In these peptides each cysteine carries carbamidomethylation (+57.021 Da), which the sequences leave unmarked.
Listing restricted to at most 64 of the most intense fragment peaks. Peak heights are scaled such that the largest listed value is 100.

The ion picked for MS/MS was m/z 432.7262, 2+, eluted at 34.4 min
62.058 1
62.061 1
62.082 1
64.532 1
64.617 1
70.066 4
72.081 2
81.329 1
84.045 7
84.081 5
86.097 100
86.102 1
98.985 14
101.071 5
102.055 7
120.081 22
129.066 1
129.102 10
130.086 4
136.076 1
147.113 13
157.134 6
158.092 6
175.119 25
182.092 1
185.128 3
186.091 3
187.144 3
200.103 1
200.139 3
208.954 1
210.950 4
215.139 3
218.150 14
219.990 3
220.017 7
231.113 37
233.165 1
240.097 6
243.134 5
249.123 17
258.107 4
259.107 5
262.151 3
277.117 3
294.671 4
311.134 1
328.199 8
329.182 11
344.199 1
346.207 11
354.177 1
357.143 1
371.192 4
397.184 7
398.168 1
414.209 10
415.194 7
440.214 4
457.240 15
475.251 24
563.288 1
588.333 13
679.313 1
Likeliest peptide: EFLEQAK
Confidence: 0.98
Other possibilities: nothing close
Modifications: none
Molecular formula: C39H61N9O13
Theoretical neutral mass: 863.4389 Da
Explained intensity: 65%
Observed mass: 863.438 Da
Residues the ladder does not order: E1-F2
Fragment annotation: 84.045 imm E-H2O; 84.081 imm K-NH3; 86.097 imm L/I; 101.071 imm Q; 102.055 a1; 120.081 imm F; 129.102 y1-H2O; 130.086 y1-NH3; 147.113 y1; 200.103 internal QA; 200.139 y2-H2O; 215.139 internal LE-CO; 218.150 y2; 240.097 internal EQ-H2O; 243.134 internal LE; 249.123 a2; 258.107 internal EQ; 259.107 b2-H2O; 277.117 b2; 294.671 y5²⁺; 328.199 y3-H2O; 329.182 y3-NH3; 346.207 y3; 371.192 internal LEQ; 457.240 y4-H2O; 475.251 y4; 588.333 y5

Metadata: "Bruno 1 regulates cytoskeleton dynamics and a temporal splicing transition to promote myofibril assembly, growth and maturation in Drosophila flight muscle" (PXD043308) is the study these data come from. This one is from Drosophila melanogaster. Protease: trypsin. For these measurements the instrument was Q Exactive HF and fragmentation was done by HCD.